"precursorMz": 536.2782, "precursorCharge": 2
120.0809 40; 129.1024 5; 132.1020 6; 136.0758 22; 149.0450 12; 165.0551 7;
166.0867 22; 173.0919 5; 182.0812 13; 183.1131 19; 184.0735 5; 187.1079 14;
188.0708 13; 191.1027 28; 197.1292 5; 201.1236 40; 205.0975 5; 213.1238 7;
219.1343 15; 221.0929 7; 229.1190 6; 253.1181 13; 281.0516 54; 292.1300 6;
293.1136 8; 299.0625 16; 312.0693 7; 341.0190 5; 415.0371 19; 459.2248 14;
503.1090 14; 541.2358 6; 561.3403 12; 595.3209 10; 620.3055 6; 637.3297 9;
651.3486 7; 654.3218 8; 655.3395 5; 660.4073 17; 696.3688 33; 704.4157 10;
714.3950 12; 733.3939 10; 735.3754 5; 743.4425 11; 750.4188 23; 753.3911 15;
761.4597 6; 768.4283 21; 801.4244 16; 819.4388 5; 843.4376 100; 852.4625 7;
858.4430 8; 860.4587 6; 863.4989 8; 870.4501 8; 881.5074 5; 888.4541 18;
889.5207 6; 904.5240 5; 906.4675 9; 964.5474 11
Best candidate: EVFTRVSSF [99%]
Chemical formula: C49H74N12O15; Calculated monoisotopic mass: 1070.5397 Da; Mass error: +2.0 ppm; Matched intensity: 38%; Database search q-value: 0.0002; Protein: Cathepsin G (CTSG, P08311); Position in protein: 226-234; Species: Homo sapiens; Precursor neutral mass: 1070.542 Da; Order taken from the database: E1-V2, R5-S7
Explained peaks: 120.0809 = imm. F, 166.0867 = y_1, 201.1236 = a_2, 229.1190 = b_2, 253.1181 = y_2, 459.2248 = b_4-H2O, 595.3209 = y_5, 696.3688 = y_6, 714.3950 = b_6-H2O, 801.4244 = b_7-H2O, 819.4388 = b_7, 843.4376 = y_7, 888.4541 = b_8-H2O, 906.4675 = b_8

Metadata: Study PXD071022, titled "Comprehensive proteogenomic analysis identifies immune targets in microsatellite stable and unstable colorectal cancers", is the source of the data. The sample was taken from Homo sapiens. Conditions of this sample: material: primary tumor tissue (colon); clinical group: colorectal adenocarcinoma; extract: HLA class I peptides (W6/32 immunoprecipitation). These are peptides measured without any protease digest. Source instrument: Orbitrap Ascend.